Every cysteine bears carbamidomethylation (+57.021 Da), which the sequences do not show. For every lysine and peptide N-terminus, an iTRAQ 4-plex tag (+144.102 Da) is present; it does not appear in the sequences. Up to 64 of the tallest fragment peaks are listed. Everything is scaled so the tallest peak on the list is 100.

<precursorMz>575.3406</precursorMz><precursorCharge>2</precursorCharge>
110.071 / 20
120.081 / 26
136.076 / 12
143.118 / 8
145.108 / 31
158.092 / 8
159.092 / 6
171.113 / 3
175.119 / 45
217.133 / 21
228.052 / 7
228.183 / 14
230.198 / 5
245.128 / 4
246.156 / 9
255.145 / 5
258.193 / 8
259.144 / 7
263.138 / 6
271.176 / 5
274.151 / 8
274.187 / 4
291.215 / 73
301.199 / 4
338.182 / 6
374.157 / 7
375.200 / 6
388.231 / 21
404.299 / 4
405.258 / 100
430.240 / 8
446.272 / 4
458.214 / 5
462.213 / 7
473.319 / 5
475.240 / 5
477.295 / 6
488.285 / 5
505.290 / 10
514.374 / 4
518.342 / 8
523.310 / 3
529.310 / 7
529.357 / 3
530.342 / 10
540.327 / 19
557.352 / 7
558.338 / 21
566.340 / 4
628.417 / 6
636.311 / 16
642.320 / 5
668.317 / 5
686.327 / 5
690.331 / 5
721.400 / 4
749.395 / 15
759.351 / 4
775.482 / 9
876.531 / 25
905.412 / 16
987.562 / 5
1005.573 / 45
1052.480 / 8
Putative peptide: ETFNLLLR (confidence 99%)
Modifications: only the fixed ones | Elemental formula: C50[13C]3H88N13[15N]O14 | Cleavages seen: 6 of 7 | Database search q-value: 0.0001 | Protein: Dehydrogenase/reductase SDR family member 13 (Dhrs13, Q5SS80) | Residues: 133-140 | Organism: Mus musculus | Residues the ladder does not order: none
Fragment matches: 175.12 y1 | 514.37 y4 | 628.42 y5 | 775.48 y6 | 876.53 y7 | 274.15 b1 | 375.20 b2 | 636.31 b4 | 749.40 b5 | 158.09 y1-NH3 | 271.18 y2-NH3 | 246.16 a1 | 721.40 a5 | 566.34 prec-H2O++ | 488.29 int FNLL | 120.08 imm F | 145.11 intact tag

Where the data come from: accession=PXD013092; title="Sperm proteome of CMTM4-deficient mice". Origin (species): Mus musculus. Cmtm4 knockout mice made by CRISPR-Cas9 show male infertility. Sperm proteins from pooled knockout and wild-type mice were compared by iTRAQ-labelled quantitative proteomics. Experimental condition: material: sperm; itraq mix: Cmtm4 knockout and wild type. Protease used: trypsin. The instrument used was Q Exactive.